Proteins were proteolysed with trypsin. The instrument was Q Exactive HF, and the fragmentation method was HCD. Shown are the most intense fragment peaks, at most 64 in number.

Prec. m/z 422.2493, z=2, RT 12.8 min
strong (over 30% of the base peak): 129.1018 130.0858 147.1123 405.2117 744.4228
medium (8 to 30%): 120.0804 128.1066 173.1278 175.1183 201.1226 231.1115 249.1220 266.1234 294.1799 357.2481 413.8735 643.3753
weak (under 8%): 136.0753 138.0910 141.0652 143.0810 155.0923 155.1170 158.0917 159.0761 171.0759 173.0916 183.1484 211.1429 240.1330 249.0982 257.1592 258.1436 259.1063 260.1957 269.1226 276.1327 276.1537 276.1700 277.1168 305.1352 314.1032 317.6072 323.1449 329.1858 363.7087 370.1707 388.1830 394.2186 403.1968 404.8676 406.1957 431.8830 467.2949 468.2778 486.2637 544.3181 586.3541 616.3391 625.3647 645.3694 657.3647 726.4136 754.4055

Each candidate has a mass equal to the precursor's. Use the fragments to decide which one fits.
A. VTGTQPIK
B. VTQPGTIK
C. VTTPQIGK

Best fit: A
The number of matched b and y ions is 8 for A, 6 for B and 4 for C.

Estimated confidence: 0.99
Fragment assignments: [(147.1123, "y1"), (260.1957, "y2"), (357.2481, "y3"), (586.3541, "y5"), (643.3753, "y6"), (744.4228, "y7"), (201.1226, "b2"), (258.1436, "b3"), (129.1018, "y1-H2O"), (130.0858, "y1-NH3"), (467.2949, "y4-H2O"), (468.2778, "y4-NH3"), (625.3647, "y6-H2O"), (726.4136, "y7-H2O"), (363.7087, "y7-H2O++"), (240.1330, "b3-H2O"), (173.1278, "a2"), (141.0652, "int. TG-H2O"), (159.0761, "int. TG"), (183.1484, "int. PI-CO"), (211.1429, "int. PI"), (388.1830, "int. TGTQ")]